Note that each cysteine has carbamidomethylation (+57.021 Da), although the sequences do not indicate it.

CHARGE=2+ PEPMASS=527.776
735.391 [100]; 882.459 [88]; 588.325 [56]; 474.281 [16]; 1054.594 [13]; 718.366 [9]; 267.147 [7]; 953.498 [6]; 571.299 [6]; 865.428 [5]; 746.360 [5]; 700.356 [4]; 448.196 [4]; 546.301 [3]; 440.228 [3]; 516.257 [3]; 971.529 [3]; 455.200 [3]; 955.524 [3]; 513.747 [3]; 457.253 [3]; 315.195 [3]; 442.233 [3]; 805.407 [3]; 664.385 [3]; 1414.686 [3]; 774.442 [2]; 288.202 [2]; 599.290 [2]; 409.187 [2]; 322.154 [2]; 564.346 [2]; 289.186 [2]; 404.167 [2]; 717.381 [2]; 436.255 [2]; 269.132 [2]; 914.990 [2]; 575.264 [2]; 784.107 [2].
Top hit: TAFFNWLR
Certainty: almost certain, 99%
Modifications: none; Molecular formula: C52H71N13O11; Share of listed intensity explained: 77%; Backbone bonds with an ion: 6 of 7; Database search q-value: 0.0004; Protein match: Eukaryotic translation initiation factor 4 gamma 1 (Eif4g1, Q6NZJ6); Protein positions: 1583-1590; Protein's organism: Mus musculus; Precursor neutral mass: 1053.537 Da; Residues whose order the peaks leave open: L7-R8
Peak assignments: 288.202 -> y2, 409.187 -> FFN internal, 448.196 -> FNW internal, 457.253 -> y3-NH3, 474.281 -> y3, 571.299 -> y4-NH3, 588.325 -> y4, 718.366 -> y5-NH3, 735.391 -> y5, 865.428 -> y6-NH3, 882.459 -> y6, 953.498 -> y7

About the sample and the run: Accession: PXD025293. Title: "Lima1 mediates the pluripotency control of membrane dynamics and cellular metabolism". Organism: Mus musculus. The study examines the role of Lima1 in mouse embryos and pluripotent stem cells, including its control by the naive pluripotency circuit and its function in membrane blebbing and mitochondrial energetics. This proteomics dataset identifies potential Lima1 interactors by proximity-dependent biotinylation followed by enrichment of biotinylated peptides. Proteolytic enzyme: trypsin. Instrument used: timsTOF Pro. Charge deconvolution was applied to those fragments whose charge was readable.